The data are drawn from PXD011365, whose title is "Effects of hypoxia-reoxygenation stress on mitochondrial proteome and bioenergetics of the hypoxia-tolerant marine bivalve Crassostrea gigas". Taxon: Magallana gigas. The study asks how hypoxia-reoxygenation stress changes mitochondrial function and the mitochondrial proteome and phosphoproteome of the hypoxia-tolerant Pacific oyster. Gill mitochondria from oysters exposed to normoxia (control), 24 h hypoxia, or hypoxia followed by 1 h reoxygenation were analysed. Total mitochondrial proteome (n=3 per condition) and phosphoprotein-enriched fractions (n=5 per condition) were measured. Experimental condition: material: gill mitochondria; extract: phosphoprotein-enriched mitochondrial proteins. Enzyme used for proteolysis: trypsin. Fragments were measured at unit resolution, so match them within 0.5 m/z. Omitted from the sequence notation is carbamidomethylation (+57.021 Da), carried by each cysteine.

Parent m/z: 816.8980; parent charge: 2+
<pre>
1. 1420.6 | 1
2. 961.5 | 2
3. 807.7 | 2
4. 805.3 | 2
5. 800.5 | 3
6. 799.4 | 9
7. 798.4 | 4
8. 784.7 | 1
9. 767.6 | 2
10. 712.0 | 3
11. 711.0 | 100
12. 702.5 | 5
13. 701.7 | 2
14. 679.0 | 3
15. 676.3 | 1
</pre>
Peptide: VLPM(+15.99)NTGVEGGETANK 0.90
Precursor mass error: -0.6 ppm
Bond coverage: 3 of 15
Measured neutral mass: 1631.781 Da
What each peak is:
676.3	y7+
805.3	y8+
711.0	y14++